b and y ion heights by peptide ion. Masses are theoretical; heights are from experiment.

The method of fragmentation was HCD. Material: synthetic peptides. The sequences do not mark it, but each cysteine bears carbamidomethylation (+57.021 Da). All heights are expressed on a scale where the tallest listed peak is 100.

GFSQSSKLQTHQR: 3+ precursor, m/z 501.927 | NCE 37
175.119  25 = y(1), 205.097  46 = b(2), 220.622  6 = y(3)(2+), 271.146  2 = y(4)(2+), 292.129  8 = b(3),
303.178  28 = y(2), 335.175  2 = y(5)(2+), 391.717  7 = y(6)(2+), 440.236  40 = y(3), 455.764  23 = y(7)(2+),
482.248  1 = b(9)(2+), 499.281  26 = y(8)(2+), 541.284  69 = y(4), 542.797  62 = y(9)(2+), 606.826  6 = y(10)(2+),
650.342  59 = y(11)(2+), 669.343  88 = y(5), 782.427  100 = y(6), 910.522  18 = y(7), 963.489  1 = b(9),
997.554  21 = y(8), 1084.586  38 = y(9)

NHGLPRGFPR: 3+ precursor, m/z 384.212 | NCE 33
175.119  17 = y(1), 210.124  1 = y(3)(2+), 252.109  11 = b(2), 272.172  12 = y(2), 309.131  1 = b(3),
338.188  2 = b(6)(2+), 365.211  16 = y(6)(2+), 419.240  2 = y(3), 421.753  9 = y(7)(2+), 440.233  1 = b(8)(2+),
450.264  100 = y(8)(2+), 476.262  10 = y(4), 518.794  8 = y(9)(2+)

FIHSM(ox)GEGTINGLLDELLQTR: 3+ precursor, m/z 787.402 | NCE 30
276.167  12 = y(2), 404.225  28 = y(3), 488.713  12 = b(9)(2+), 517.309  40 = y(4), 630.393  22 = y(5),
630.788  50 = b(12)(2+), 759.436  32 = y(6), 865.906  16 = b(16)(2+), 874.463  100 = y(7), 976.419  22 = b(9),
987.547  73 = y(8), 1089.503  29 = b(10), 1260.568  26 = b(12), 1271.695  13 = y(11), 1373.652  17 = b(13)

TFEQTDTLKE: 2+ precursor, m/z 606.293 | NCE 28
148.060  8 = y(1), 249.123  69 = b(2), 276.155  31 = y(2), 353.685  1 = y(6)(2+), 378.166  12 = b(3),
389.239  7 = y(3), 417.714  1 = y(7)(2+), 482.235  2 = y(8)(2+), 490.287  12 = y(4), 506.225  4 = b(4),
555.769  6 = y(9)(2+), 605.314  13 = y(5), 607.272  3 = b(5), 706.362  33 = y(6), 722.299  2 = b(6),
823.347  2 = b(7), 834.420  31 = y(7), 936.431  2 = b(8), 963.463  100 = y(8), 1110.531  6 = y(9)

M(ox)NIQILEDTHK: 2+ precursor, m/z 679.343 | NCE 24
147.113  10 = y(1), 262.086  68 = b(2), 284.172  8 = y(2), 375.170  100 = b(3), 385.219  17 = y(3),
492.261  3 = y(8)(2+), 500.246  17 = y(4), 503.228  32 = b(4), 548.803  10 = y(9)(2+), 605.825  2 = y(10)(2+),
606.290  4 = b(10)(2+), 616.312  30 = b(5), 629.289  33 = y(5), 729.396  9 = b(6), 742.373  80 = y(6),
855.457  56 = y(7), 858.439  6 = b(7), 973.466  4 = b(8), 983.516  97 = y(8), 1074.514  2 = b(9),
1096.600  35 = y(9), 1210.643  5 = y(10), 1211.573  2 = b(10)

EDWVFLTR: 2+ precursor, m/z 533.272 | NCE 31
175.119  6 = y(1), 245.077  7 = b(2), 268.663  1 = y(4)(2+), 276.167  12 = y(2), 318.197  1 = y(5)(2+),
389.251  23 = y(3), 411.237  1 = y(6)(2+), 431.156  9 = b(3), 530.225  1 = b(4), 536.319  100 = y(4),
635.388  42 = y(5), 821.467  17 = y(6), 936.494  4 = y(7)

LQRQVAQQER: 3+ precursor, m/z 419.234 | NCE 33
175.119  66 = y(1), 242.150  4 = b(2), 263.658  11 = b(4)(2+), 304.162  19 = y(2), 398.251  19 = b(3),
432.220  52 = y(3), 507.776  57 = y(8)(2+), 526.310  39 = b(4), 560.279  85 = y(4), 571.805  100 = y(9)(2+),
625.378  20 = b(5), 631.316  72 = y(5), 696.415  20 = b(6), 858.443  4 = y(7)

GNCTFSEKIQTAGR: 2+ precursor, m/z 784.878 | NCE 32
172.072  9 = b(2), 175.119  14 = y(1), 232.140  13 = y(2), 303.178  15 = y(3), 332.102  21 = b(3),
404.225  41 = y(4), 433.150  4 = b(4), 495.272  5 = y(9)(2+), 532.284  56 = y(5), 568.807  16 = y(10)(2+),
580.218  4 = b(5), 619.330  17 = y(11)(2+), 645.368  50 = y(6), 699.346  38 = y(12)(2+), 756.367  10 = y(13)(2+),
773.463  58 = y(7), 902.505  33 = y(8), 989.537  100 = y(9), 1037.472  12 = b(9), 1136.606  68 = y(10),
1237.654  36 = y(11), 1397.684  5 = y(12)

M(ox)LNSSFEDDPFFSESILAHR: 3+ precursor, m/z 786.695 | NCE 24
175.119  12 = y(1), 261.127  70 = b(2), 312.178  16 = y(2), 348.711  2 = y(6)(2+), 375.170  32 = b(3),
383.215  23 = y(3), 413.233  2 = y(7)(2+), 456.749  7 = y(8)(2+), 462.202  13 = b(4), 496.299  24 = y(4),
530.283  8 = y(9)(2+), 549.234  4 = b(5), 603.817  2 = y(10)(2+), 609.383  7 = y(5), 652.343  54 = y(11)(2+),
696.302  6 = b(6), 696.415  21 = y(6), 709.857  16 = y(12)(2+), 767.370  27 = y(13)(2+), 825.345  3 = b(7),
825.458  12 = y(7), 831.892  35 = y(14)(2+), 905.426  49 = y(15)(2+), 912.490  38 = y(8), 940.372  2 = b(8),
948.942  44 = y(16)(2+), 992.458  68 = y(17)(2+), 1049.479  100 = y(18)(2+), 1055.399  15 = b(9), 1059.558  52 = y(9),
1106.021  8 = y(19)(2+), 1152.451  2 = b(10), 1206.627  5 = y(10), 1299.520  6 = b(11), 1303.679  19 = y(11),
1418.706  3 = y(12), 1446.588  2 = b(12), 1533.733  2 = y(13)

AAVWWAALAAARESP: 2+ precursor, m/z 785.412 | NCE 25
116.071  42 = y(1), 143.081  5 = b(2), 203.103  25 = y(2), 242.150  30 = b(3), 332.145  3 = y(3),
428.229  51 = b(4), 488.246  27 = y(4), 559.283  41 = y(5), 571.801  3 = y(11)(2+), 614.309  40 = b(5),
619.843  11 = b(12)(2+), 630.321  72 = y(6), 664.841  13 = y(12)(2+), 684.365  14 = b(13)(2+), 685.346  41 = b(6),
701.358  96 = y(7), 714.375  3 = y(13)(2+), 727.881  8 = b(14)(2+), 756.383  32 = b(7), 814.442  53 = y(8),
869.467  29 = b(8), 885.479  78 = y(9), 940.504  26 = b(9), 956.516  100 = y(10), 1011.541  10 = b(10),
1082.578  4 = b(11), 1142.595  62 = y(11), 1238.679  10 = b(12), 1328.675  14 = y(12), 1367.722  15 = b(13),
1427.743  1 = y(13), 1454.754  22 = b(14)

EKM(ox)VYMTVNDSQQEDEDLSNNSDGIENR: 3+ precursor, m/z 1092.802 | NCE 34
175.119  26 = y(1), 258.145  11 = b(2), 289.162  49 = y(2), 418.204  38 = y(3), 504.249  7 = b(4),
531.289  5 = y(4), 588.310  100 = y(5), 667.312  10 = b(5), 703.337  21 = y(6), 790.369  30 = y(7),
798.352  6 = b(6), 899.400  8 = b(7), 904.412  33 = y(8), 1018.455  31 = y(9), 1105.487  71 = y(10),
1218.571  22 = y(11), 1333.598  19 = y(12), 1462.641  9 = y(13), 1577.667  11 = y(14), 1706.710  6 = y(15)

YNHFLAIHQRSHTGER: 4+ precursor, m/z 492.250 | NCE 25
175.119  3 = y(1), 231.619  2 = y(4)(2+), 278.114  15 = b(2), 324.165  2 = y(8)(3+), 361.183  3 = y(3),
369.852  19 = y(9)(3+), 415.172  10 = b(3), 431.225  12 = y(11)(3+), 462.231  6 = y(4), 468.920  6 = y(12)(3+),
485.744  29 = y(8)(2+), 498.756  4 = b(8)(2+), 517.943  26 = y(13)(3+), 554.274  41 = y(9)(2+), 563.629  100 = y(14)(3+),
597.961  3 = b(15)(3+), 601.643  19 = y(15)(3+), 610.816  9 = y(10)(2+), 646.334  14 = y(11)(2+), 702.876  13 = y(12)(2+),
746.362  13 = b(6), 776.411  6 = y(13)(2+), 859.446  3 = b(7)

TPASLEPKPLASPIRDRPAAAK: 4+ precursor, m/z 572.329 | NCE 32
147.113  2 = y(1), 199.108  13 = b(2), 270.145  5 = b(3), 357.177  3 = b(4), 412.729  1 = b(8)(2+),
457.277  1 = y(5), 461.256  1 = b(9)(2+), 470.261  5 = b(5), 488.288  29 = y(14)(3+), 530.986  2 = y(15)(3+),
547.825  20 = y(10)(2+), 563.337  14 = y(16)(3+), 591.341  2 = y(11)(2+), 599.304  10 = b(6), 606.351  1 = y(17)(3+),
613.378  2 = y(6), 626.860  11 = y(12)(2+), 644.046  5 = y(18)(3+), 645.359  1 = b(13)(2+), 673.057  25 = y(19)(3+),
683.402  11 = y(13)(2+), 696.736  53 = y(20)(3+), 728.405  1 = y(7), 729.087  25 = y(21)(3+), 731.928  100 = y(14)(2+),
795.976  3 = y(15)(2+), 824.451  1 = b(8), 844.502  25 = y(16)(2+), 909.023  4 = y(17)(2+), 965.565  1 = y(18)(2+),
1009.081  1 = y(19)(2+)